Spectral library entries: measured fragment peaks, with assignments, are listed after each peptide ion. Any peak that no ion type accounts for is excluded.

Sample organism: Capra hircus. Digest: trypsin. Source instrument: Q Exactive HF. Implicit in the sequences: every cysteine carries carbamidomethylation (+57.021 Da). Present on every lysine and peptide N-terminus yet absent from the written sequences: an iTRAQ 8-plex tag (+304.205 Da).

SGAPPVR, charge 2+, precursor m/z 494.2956
112.087 11 imm R-NH3
158.093 8 y1-NH3
169.133 6 int. PV-CO
175.119 99 y1
195.114 6 int. PP
197.129 8 int. PV
234.652 7 y4++
294.181 13 int. PPV
354.213 27 y3-NH3
371.241 13 y3
392.242 11 b1
431.254 4 b2-H2O
449.263 34 b2
451.266 96 y4-NH3
468.293 53 y4
485.293 7 precursor-H2O++
492.303 31 a3
502.289 11 b3-H2O
520.300 100 b3
539.330 9 y5
596.353 26 y6
617.356 7 b4
Estimated confidence: 0.90

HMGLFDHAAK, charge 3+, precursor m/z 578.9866
104.053 4 imm M
110.071 100 imm H
181.108 4 int. HA-CO
209.103 5 int. HA
221.637 8 b1++
225.098 6 int. DH-CO
253.093 5 int. DH
287.158 3 b2++
305.208 9 whole tag
315.668 22 b3++
365.727 4 y4++
372.211 5 b4++
400.160 2 int. FDH
414.274 9 a1
442.267 23 b1
451.314 19 y1
503.259 12 b6++
522.351 19 y2
545.311 3 a2
571.783 4 b7++
573.306 6 b2
593.389 14 y3
630.330 9 b3
715.422 5 a4
730.453 3 y4
743.414 6 b4
890.485 4 b5
1005.507 20 b6
Estimated confidence: 0.99

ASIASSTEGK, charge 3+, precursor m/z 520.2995
102.056 22 imm E
305.208 17 whole tag
376.246 49 b1
445.267 56 b2-H2O
451.318 16 y1
463.278 100 b2
508.335 58 y2
548.369 26 a3
558.351 33 b3-H2O
576.361 67 b3
619.368 10 y3-H2O
637.378 25 y3
647.394 38 b4
734.436 13 b5
738.418 10 y4
Estimated confidence: 0.99

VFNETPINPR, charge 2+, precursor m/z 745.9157
112.087 27 imm R-NH3
158.093 15 y1-NH3
175.119 94 y1
255.146 39 y2-NH3
272.172 47 y2
305.211 45 whole tag
325.187 39 int. PIN
369.190 27 y3-NH3
386.217 13 y3
404.280 97 b1
596.353 46 y5
697.399 46 y6
826.443 13 y7
940.492 28 y8
1087.551 100 y9
Estimated confidence: 0.99

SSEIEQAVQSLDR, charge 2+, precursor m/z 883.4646
101.071 8 imm Q
102.055 6 imm E
112.087 12 imm R-NH3
158.093 7 y1-NH3
175.119 100 y1
273.121 13 y2-NH3
386.202 10 y3-NH3
392.245 19 b1
403.232 5 y3
473.242 6 y4-NH3
479.272 9 b2
490.262 12 y4
580.318 9 a3
590.301 6 b3-H2O
608.316 44 b3
618.328 13 y5
717.395 13 y6
721.398 14 b4
788.426 18 y7
850.444 29 b5
899.462 7 y8-NH3
916.482 26 y8
978.510 13 b6
1045.533 23 y9
1049.542 16 b7
1148.611 10 b8
1158.610 24 y10
1269.638 6 y11-H2O
1374.684 29 y12
Estimated confidence: 0.99